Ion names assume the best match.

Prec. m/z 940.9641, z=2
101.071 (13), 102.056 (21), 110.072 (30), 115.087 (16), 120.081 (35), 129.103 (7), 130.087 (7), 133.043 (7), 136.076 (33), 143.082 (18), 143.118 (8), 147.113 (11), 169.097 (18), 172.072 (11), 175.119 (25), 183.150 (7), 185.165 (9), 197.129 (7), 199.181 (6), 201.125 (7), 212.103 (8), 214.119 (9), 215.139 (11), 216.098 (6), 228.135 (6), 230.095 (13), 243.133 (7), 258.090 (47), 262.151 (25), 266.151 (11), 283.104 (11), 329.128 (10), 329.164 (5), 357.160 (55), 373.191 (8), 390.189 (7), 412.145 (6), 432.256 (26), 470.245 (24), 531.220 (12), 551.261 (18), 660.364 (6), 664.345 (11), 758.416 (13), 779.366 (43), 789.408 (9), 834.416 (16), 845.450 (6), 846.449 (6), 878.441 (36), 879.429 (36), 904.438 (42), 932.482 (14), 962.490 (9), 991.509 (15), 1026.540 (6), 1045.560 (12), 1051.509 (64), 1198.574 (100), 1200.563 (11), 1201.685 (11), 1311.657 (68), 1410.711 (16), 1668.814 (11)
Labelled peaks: 102.06 immonium E, 115.09 a2, 120.08 immonium F, 133.04 immonium C(cam), 143.08 b2, 175.12 y1, 214.12 b3, 329.13 int. APC(+57.02), 357.16 int. PC(+57.02)V, 373.19 int. C(+57.02)VL, 432.26 y4, 470.25 int. PC(+57.02)VL, 660.36 y6, 789.41 y7, 834.42 y14²⁺, 904.44 y8, 1051.51 y9, 1198.57 y10, 1311.66 y11, 1410.71 y12
Peptide matches:
1) AAAPC(+57.02)VLFFDELDSVAR: near certain
Calculated mass: 1879.9138 Da | Error: -0.1 ppm | Matched intensity: 49% | Backbone bonds with an ion: 11 of 16 | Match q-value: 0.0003 | Protein's organism: Trypanosoma brucei

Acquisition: Sampled organism(s): Trypanosoma brucei. Experimental condition: material: cells; time: bloodstream form. Cleavage enzyme: trypsin. The spectra were recorded on Q Exactive. Charge deconvolution was applied to those fragments whose charge was readable.